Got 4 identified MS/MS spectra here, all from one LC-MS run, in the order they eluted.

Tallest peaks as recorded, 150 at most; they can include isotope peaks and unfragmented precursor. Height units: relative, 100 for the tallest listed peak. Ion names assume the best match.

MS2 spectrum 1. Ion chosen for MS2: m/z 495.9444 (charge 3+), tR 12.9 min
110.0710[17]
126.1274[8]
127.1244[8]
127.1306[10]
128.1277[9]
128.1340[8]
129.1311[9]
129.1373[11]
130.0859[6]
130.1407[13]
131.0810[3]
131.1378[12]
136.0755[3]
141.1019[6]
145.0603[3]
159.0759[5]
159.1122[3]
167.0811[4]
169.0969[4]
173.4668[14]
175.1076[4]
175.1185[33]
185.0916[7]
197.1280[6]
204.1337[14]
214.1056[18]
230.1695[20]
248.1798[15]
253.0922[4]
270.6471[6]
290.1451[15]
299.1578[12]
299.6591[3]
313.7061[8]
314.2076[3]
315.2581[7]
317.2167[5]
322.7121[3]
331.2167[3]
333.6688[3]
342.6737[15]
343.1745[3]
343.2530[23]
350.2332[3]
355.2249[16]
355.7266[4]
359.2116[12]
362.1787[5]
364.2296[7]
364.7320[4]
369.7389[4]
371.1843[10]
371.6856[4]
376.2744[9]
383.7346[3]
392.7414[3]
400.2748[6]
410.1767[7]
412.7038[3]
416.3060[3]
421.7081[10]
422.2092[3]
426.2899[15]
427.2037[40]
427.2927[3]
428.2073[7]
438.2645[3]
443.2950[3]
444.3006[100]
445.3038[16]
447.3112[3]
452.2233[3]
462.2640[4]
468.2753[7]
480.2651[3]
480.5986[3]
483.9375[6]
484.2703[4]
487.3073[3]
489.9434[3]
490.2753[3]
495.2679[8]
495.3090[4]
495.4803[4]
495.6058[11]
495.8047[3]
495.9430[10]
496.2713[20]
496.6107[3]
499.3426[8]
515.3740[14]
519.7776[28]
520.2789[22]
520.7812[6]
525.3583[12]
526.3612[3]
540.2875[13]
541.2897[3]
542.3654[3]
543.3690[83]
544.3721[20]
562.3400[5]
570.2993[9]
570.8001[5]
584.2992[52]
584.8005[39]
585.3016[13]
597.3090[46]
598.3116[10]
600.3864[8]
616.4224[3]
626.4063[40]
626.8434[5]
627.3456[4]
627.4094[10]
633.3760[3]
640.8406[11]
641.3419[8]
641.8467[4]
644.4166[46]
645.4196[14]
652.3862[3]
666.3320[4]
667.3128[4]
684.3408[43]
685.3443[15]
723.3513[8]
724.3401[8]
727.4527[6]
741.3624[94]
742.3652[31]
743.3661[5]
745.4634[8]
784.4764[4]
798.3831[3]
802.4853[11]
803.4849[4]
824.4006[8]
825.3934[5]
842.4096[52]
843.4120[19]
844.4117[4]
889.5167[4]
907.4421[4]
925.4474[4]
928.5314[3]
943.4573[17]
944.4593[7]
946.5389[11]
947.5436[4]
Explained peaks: 175.1185 = y1 | 290.1451 = y2 | 427.2037 = y3 | 214.1056 = y3 2+ | 540.2875 = y4 | 270.6471 = y4 2+ | 597.3090 = y5 | 299.1578 = y5 2+ | 684.3408 = y6 | 342.6737 = y6 2+ | 741.3624 = y7 | 371.1843 = y7 2+ | 842.4096 = y8 | 421.7081 = y8 2+ | 943.4573 = y9 | 343.2530 = b1 | 444.3006 = b2 | 543.3690 = b3 | 644.4166 = b4 | 745.4634 = b5 | 802.4853 = b6 | 889.5167 = b7 | 946.5389 = b8 | 410.1767 = y3-NH3 | 666.3320 = y6-H2O | 667.3128 = y6-NH3 | 333.6688 = y6-H2O 2+ | 723.3513 = y7-H2O | 724.3401 = y7-NH3 | 362.1787 = y7-H2O 2+ | 824.4006 = y8-H2O | 412.7038 = y8-H2O 2+ | 925.4474 = y9-H2O | 426.2899 = b2-H2O | 525.3583 = b3-H2O | 626.4063 = b4-H2O | 727.4527 = b5-H2O | 784.4764 = b6-H2O | 928.5314 = b8-H2O | 315.2581 = a1 | 416.3060 = a2 | 515.3740 = a3 | 616.4224 = a4 | 489.9434 = prec-H2O 3+ | 495.9430 = prec 3+ | 131.0810 = int(TG-CO) | 145.0603 = int(GS) | 159.0759 = int(TG) | 253.0922 = int(HD) | 110.0710 = imm. H | 230.1695 = cleaved tag | 126.1274 = reporter | 127.1244 = reporter | 127.1306 = reporter | 128.1277 = reporter | 128.1340 = reporter | 129.1311 = reporter | 129.1373 = reporter | 130.1407 = reporter | 131.1378 = reporter | 299.6591 = y5 2+ 13C | 343.1745 = y6 2+ 13C | 371.6856 = y7 2+ 13C | 422.2092 = y8 2+ 13C | 427.2927 = b2-H2O 13C | 428.2073 = y3 13C | 445.3038 = b2 13C | 490.2753 = prec-H2O 3+ 13C | 526.3612 = b3-H2O 13C | 541.2897 = y4 13C | 544.3721 = b3 13C | 598.3116 = y5 13C | 627.4094 = b4-H2O 13C | 645.4196 = b4 13C | 685.3443 = y6 13C | 742.3652 = y7 13C | 743.3661 = y7 13C2 | 803.4849 = b6 13C | 843.4120 = y8 13C | 844.4117 = y8 13C2 | 944.4593 = y9 13C | 947.5436 = b8 13C
Shortlist: {"(+229.16)-ITVTTGSGLHDR": "99%"}
Chemical formula: C60[13C]4H109N18[15N]O21
Intensity explained: 70%
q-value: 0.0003
Taxon: Chaetomium thermophilum

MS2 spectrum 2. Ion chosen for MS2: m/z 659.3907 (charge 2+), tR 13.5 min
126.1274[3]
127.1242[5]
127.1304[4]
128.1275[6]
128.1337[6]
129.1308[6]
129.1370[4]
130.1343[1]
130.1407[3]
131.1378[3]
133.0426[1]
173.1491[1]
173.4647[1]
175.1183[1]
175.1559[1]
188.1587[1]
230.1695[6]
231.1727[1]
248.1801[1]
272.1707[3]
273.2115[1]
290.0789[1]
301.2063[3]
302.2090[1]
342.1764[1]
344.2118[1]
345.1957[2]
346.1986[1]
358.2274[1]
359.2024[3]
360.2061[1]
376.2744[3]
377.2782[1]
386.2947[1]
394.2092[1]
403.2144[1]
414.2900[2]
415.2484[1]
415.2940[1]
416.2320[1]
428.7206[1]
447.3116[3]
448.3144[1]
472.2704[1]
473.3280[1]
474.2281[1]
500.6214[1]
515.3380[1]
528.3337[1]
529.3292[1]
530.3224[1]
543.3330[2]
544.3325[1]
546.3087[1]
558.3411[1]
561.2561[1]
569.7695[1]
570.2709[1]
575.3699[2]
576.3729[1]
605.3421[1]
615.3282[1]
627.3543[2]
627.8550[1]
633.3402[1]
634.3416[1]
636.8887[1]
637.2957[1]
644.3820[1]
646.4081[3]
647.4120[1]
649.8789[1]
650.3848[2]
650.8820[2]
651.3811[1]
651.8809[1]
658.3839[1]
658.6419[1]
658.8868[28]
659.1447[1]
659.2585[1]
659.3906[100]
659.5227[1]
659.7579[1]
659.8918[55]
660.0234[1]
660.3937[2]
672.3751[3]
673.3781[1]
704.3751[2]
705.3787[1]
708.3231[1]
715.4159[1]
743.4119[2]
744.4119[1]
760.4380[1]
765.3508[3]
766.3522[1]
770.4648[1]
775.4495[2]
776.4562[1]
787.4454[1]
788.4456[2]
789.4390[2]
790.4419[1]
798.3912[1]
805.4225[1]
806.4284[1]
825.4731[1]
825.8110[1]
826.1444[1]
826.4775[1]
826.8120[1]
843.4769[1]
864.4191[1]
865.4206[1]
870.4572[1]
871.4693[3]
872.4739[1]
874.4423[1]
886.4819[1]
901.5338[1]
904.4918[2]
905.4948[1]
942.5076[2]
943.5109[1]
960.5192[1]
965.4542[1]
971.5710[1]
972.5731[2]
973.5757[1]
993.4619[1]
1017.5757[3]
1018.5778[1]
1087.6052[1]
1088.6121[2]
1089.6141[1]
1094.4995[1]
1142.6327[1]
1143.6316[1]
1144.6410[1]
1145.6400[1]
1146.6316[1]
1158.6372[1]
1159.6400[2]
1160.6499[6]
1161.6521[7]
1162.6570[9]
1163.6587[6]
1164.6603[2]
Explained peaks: 376.2744 = y1 | 447.3116 = y2 | 575.3699 = y3 | 646.4081 = y4 | 775.4495 = y5 | 904.4918 = y6 | 1017.5757 = y7 | 301.2063 = b1 | 414.2900 = b2 | 543.3330 = b3 | 672.3751 = b4 | 743.4119 = b5 | 871.4693 = b6 | 942.5076 = b7 | 558.3411 = y3-NH3 | 886.4819 = y6-H2O | 273.2115 = a1 | 386.2947 = a2 | 515.3380 = a3 | 644.3820 = a4 | 715.4159 = a5 | 843.4769 = a6 | 650.3848 = prec-H2O 2+ | 650.8820 = prec-NH3 2+ | 659.3906 = prec 2+ | 230.1695 = cleaved tag | 126.1274 = reporter | 127.1242 = reporter | 127.1304 = reporter | 128.1275 = reporter | 128.1337 = reporter | 129.1308 = reporter | 129.1370 = reporter | 130.1343 = reporter | 130.1407 = reporter | 131.1378 = reporter | 231.1727 = cleaved tag 13C | 302.2090 = b1 13C | 377.2782 = y1 13C | 415.2940 = b2 13C | 448.3144 = y2 13C | 544.3325 = b3 13C | 576.3729 = y3 13C | 647.4120 = y4 13C | 651.3811 = prec-NH3 2+ 13C | 651.8809 = prec-NH3 2+ 13C2 | 659.8918 = prec 2+ 13C | 660.3937 = prec 2+ 13C2 | 673.3781 = b4 13C | 744.4119 = b5 13C | 776.4562 = y5 13C | 872.4739 = b6 13C | 905.4948 = y6 13C | 943.5109 = b7 13C | 1018.5778 = y7 13C
Shortlist: {"(+229.16)-ALEEAQAK(+229.16)": "99%"}
Chemical formula: C52[13C]8H102N12[15N]2O18
Intensity explained: 67%
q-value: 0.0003
Taxon: Chaetomium thermophilum

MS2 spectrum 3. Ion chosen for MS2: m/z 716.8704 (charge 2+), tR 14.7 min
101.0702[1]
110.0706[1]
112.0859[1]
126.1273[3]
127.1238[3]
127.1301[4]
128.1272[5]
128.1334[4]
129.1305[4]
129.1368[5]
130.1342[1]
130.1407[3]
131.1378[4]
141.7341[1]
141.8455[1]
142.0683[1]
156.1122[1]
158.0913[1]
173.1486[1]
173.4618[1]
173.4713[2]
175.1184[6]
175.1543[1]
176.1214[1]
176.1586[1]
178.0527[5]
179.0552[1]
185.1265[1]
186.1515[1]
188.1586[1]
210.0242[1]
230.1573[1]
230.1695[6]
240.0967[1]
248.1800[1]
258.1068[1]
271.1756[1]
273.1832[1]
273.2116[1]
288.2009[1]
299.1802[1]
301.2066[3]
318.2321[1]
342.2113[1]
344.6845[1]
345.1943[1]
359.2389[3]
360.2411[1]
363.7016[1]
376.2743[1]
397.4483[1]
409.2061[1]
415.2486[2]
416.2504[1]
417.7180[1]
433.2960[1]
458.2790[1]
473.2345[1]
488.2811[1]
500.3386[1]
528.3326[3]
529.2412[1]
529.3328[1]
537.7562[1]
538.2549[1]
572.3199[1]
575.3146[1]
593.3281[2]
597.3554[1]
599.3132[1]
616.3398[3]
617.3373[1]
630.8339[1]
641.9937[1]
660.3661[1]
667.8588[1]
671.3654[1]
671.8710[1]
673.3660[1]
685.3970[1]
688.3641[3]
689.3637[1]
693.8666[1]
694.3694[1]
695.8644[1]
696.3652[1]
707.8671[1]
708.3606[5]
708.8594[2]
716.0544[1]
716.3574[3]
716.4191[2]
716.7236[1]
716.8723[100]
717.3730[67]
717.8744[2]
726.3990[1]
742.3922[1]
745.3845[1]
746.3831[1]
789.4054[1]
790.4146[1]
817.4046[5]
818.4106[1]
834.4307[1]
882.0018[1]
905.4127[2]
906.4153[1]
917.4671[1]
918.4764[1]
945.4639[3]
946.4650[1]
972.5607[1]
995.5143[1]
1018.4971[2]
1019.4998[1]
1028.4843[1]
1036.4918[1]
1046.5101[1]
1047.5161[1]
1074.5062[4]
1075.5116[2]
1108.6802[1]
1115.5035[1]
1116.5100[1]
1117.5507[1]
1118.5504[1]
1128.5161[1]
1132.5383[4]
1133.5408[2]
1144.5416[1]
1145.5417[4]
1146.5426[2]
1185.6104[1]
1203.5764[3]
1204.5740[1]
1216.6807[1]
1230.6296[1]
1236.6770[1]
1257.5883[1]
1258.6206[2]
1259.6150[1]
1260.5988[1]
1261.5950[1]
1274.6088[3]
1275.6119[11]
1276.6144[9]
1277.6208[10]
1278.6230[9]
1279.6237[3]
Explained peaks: 175.1184 = y1 | 288.2009 = y2 | 359.2389 = y3 | 488.2811 = y4 | 616.3398 = y5 | 745.3845 = y6 | 905.4127 = y7 | 1018.4971 = y8 | 1132.5383 = y9 | 301.2066 = b1 | 415.2486 = b2 | 528.3326 = b3 | 688.3641 = b4 | 817.4046 = b5 | 945.4639 = b6 | 1074.5062 = b7 | 1145.5417 = b8 | 1258.6206 = b9 | 158.0913 = y1-NH3 | 271.1756 = y2-NH3 | 342.2113 = y3-NH3 | 599.3132 = y5-NH3 | 1115.5035 = y9-NH3 | 1128.5161 = b8-NH3 | 273.2116 = a1 | 500.3386 = a3 | 660.3661 = a4 | 789.4054 = a5 | 917.4671 = a6 | 1046.5101 = a7 | 1117.5507 = a8 | 1230.6296 = a9 | 707.8671 = prec-H2O 2+ | 708.3606 = prec-NH3 2+ | 716.8723 = prec 2+ | 185.1265 = int(AL) | 240.0967 = int(EQ-H2O) | 258.1068 = int(EQ) | 101.0702 = imm. Q | 112.0859 = imm. R-NH3 | 230.1695 = cleaved tag | 126.1273 = reporter | 127.1238 = reporter | 127.1301 = reporter | 128.1272 = reporter | 128.1334 = reporter | 129.1305 = reporter | 129.1368 = reporter | 130.1342 = reporter | 130.1407 = reporter | 131.1378 = reporter | 176.1214 = y1 13C | 360.2411 = y3 13C | 416.2504 = b2 13C | 529.3328 = b3 13C | 617.3373 = y5 13C | 689.3637 = b4 13C | 708.8594 = prec-NH3 2+ 13C | 717.3730 = prec 2+ 13C | 717.8744 = prec 2+ 13C2 | 746.3831 = y6 13C | 790.4146 = a5 13C | 818.4106 = b5 13C | 906.4153 = y7 13C | 918.4764 = a6 13C | 946.4650 = b6 13C | 1019.4998 = y8 13C | 1047.5161 = a7 13C | 1075.5116 = b7 13C | 1116.5100 = y9-NH3 13C | 1118.5504 = a8 13C | 1133.5408 = y9 13C | 1146.5426 = b8 13C | 1259.6150 = b9 13C
Shortlist: {"(+229.16)-ANLC(+57.02)EQEALR": "99%"}
Chemical formula: C56[13C]4H102N17[15N]O20S
Intensity explained: 76%
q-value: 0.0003
Taxon: Chaetomium thermophilum

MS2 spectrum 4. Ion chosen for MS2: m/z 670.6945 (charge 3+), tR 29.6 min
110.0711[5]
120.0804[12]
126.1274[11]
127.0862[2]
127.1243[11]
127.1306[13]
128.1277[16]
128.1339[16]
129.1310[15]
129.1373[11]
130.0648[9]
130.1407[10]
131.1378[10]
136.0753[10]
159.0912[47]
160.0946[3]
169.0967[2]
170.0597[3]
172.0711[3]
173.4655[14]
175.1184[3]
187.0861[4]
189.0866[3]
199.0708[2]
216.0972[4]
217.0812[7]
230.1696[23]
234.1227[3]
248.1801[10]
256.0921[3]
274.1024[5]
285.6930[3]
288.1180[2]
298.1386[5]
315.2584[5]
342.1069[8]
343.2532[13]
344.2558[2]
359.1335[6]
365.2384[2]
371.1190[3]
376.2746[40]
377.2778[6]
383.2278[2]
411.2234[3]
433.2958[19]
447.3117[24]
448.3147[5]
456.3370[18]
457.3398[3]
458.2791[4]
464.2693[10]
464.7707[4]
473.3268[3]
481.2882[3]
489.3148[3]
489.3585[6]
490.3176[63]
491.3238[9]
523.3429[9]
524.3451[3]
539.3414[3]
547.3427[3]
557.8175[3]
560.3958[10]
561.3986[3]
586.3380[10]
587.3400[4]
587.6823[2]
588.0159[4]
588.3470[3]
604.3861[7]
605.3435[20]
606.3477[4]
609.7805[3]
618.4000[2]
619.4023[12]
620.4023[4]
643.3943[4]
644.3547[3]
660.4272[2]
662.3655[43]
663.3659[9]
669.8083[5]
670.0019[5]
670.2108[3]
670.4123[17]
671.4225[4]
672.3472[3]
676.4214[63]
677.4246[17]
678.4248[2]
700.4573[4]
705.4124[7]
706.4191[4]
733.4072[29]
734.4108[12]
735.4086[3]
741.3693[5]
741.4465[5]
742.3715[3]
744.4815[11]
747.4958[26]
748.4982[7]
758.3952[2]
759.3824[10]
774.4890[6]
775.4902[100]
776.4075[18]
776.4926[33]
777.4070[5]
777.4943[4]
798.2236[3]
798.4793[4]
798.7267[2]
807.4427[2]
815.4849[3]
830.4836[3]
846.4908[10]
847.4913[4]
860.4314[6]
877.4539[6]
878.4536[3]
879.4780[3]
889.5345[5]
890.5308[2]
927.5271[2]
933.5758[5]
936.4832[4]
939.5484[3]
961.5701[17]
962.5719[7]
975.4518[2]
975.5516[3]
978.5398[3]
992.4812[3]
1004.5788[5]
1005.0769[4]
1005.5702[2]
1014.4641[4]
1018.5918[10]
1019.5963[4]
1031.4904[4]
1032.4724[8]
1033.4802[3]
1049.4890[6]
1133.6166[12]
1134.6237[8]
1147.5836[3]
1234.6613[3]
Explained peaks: 376.2746 = y1 | 433.2958 = y2 | 490.3176 = y3 | 605.3435 = y4 | 662.3655 = y5 | 776.4075 = y6 | 877.4539 = y7 | 992.4812 = y8 | 343.2532 = b1 | 456.3370 = b2 | 619.4023 = b3 | 676.4214 = b4 | 775.4902 = b5 | 961.5701 = b6 | 1018.5918 = b7 | 1133.6166 = b8 | 1234.6613 = b9 | 644.3547 = y5-H2O | 758.3952 = y6-H2O | 759.3824 = y6-NH3 | 860.4314 = y7-NH3 | 975.4518 = y8-NH3 | 1031.4904 = y9-H2O | 1032.4724 = y9-NH3 | 609.7805 = y10-NH3 2+ | 315.2584 = a1 | 747.4958 = a5 | 933.5758 = a6 | 172.0711 = int(NG) | 189.0866 = int(DT-CO) | 199.0708 = int(DT-H2O) | 216.0972 = int(TN) | 217.0812 = int(DT) | 256.0921 = int(GDT-H2O) | 274.1024 = int(GDT) | 359.1335 = int(WGD) | 136.0753 = imm. Y | 159.0912 = imm. W | 230.1696 = cleaved tag | 126.1274 = reporter | 127.1243 = reporter | 127.1306 = reporter | 128.1277 = reporter | 128.1339 = reporter | 129.1310 = reporter | 129.1373 = reporter | 130.1407 = reporter | 131.1378 = reporter | 160.0946 = imm. W 13C | 344.2558 = b1 13C | 377.2778 = y1 13C | 457.3398 = b2 13C | 491.3238 = y3 13C | 606.3477 = y4 13C | 620.4023 = b3 13C | 663.3659 = y5 13C | 677.4246 = b4 13C | 678.4248 = b4 13C2 | 748.4982 = a5 13C | 776.4926 = b5 13C | 777.4070 = y6 13C | 777.4943 = b5 13C2 | 878.4536 = y7 13C | 962.5719 = b6 13C | 1019.5963 = b7 13C | 1033.4802 = y9-NH3 13C | 1134.6237 = b8 13C
Shortlist: {"(+229.16)-LIYGVWGDTNGDGGK(+229.16)": "99%"}
Chemical formula: C85[13C]8H142N20[15N]2O27
Intensity explained: 67%
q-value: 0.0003
Taxon: Chaetomium thermophilum

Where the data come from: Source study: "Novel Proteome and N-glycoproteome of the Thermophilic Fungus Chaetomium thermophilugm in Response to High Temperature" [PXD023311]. The sample analysed here came from Thermochaetoides thermophila. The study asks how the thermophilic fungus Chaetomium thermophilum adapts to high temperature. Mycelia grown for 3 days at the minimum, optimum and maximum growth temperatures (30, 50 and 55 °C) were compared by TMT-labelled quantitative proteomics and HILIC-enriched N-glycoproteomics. Sample conditions: strain: CGMCC 3.17990; material: mycelium; medium: CCM medium; time: 3 days growth; temperature: 30, 50 and 55 °C mixed in one TMT set; fraction: 8. Proteolysis: trypsin. Instrument = Q Exactive Plus; fragmentation = HCD.